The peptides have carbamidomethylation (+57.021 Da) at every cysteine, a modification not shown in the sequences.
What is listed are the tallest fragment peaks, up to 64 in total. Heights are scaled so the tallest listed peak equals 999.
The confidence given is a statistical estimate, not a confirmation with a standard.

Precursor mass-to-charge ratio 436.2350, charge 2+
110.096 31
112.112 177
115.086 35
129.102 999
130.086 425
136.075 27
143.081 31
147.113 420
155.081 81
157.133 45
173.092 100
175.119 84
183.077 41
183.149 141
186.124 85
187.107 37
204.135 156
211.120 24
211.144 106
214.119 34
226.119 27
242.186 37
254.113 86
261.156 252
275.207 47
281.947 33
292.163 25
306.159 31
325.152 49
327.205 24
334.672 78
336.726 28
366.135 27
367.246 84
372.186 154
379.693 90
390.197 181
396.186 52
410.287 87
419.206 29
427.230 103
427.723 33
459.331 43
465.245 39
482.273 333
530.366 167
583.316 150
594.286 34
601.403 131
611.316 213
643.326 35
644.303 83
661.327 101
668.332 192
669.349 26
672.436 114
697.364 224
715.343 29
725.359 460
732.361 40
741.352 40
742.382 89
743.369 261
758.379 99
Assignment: [+26.0157]-IARDEGGK
Assignment confidence: leaning
Measured neutral mass: 870.455 Da
Assigned peaks: 112.112 -> a1; 129.102 -> y1-H2O; 130.086 -> y1-NH3; 147.113 -> y1; 183.149 -> a2; 186.124 -> y2-H2O; 187.107 -> y2-NH3; 204.135 -> y2; 211.144 -> b2; 261.156 -> y3; 306.159 -> b5++; 334.672 -> b6++; 367.246 -> b3; 372.186 -> y4-H2O; 390.197 -> y4; 427.230 -> precursor-H2O++; 427.723 -> precursor-NH3++; 465.245 -> b4-NH3; 482.273 -> b4; 583.316 -> a5; 594.286 -> b5-NH3; 611.316 -> b5; 643.326 -> y6-H2O; 644.303 -> y6-NH3; 661.327 -> y6; 668.332 -> b6; 697.364 -> a7; 715.343 -> y7-NH3; 725.359 -> b7; 732.361 -> y7

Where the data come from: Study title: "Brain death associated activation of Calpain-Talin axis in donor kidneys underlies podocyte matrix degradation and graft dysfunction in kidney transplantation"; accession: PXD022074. Derived from Homo sapiens. Experimental condition: run type: fraction series; material: kidney cortex biopsy, pooled; fraction: gel slice 17. Protease for the digest: trypsin. Instrument: Q Exactive HF.